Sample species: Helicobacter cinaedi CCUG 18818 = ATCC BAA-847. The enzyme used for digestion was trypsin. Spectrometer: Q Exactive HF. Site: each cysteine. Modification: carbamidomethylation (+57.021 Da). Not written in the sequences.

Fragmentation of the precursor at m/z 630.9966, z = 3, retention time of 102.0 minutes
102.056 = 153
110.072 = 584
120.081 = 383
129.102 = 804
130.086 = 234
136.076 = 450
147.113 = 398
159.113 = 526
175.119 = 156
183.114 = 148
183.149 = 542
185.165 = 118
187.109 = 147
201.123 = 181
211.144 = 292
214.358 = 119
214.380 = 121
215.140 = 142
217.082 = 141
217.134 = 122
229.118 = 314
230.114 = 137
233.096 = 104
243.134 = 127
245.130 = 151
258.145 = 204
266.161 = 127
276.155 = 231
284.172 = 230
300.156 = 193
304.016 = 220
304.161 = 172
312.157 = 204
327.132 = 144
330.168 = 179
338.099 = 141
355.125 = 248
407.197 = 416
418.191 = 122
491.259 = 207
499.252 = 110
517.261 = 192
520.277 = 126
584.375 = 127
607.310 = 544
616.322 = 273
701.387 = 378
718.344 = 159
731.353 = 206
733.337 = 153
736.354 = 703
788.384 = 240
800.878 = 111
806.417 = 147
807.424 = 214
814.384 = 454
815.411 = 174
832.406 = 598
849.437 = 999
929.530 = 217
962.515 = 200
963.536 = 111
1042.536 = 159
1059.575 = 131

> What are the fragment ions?
| m/z | ion |
|---|---|
| 147.113 | y1 |
| 276.155 | y2 |
| 407.197 | y3 |
| 520.277 | y4 |
| 607.310 | y5 |
| 304.161 | y5^2 |
| 736.354 | y6 |
| 849.437 | y7 |
| 962.515 | y8 |
| 1059.575 | y9 |
| 418.191 | b4 |
| 517.261 | b5 |
| 616.322 | b6 |
| 731.353 | b7 |
| 832.406 | b8 |
| 1042.536 | b10 |
| 129.102 | y1-H2O |
| 130.086 | y1-NH3 |
| 258.145 | y2-H2O |
| 718.344 | y6-H2O |
| 499.252 | b5-H2O |
| 300.156 | b6-NH3^2 |
| 814.384 | b8-H2O |
| 183.114 | int. SI-H2O |
| 183.149 | int. PI-CO |
| 201.123 | int. SI |
| 211.144 | int. PI |
| 215.140 | int. IE-CO |
| 217.082 | int. DT |
| 243.134 | int. IE |
| 245.130 | int. IM |
| 312.157 | int. IES-H2O |
| 330.168 | int. IES |
| 102.056 | imm E |

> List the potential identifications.
  SSDKVVDTPIIESIMEK (99%)

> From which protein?
Type VI secretion protein, EvpB/VC_A0108 family (evpB, A0AAI8MPS7), residues 2 to 18.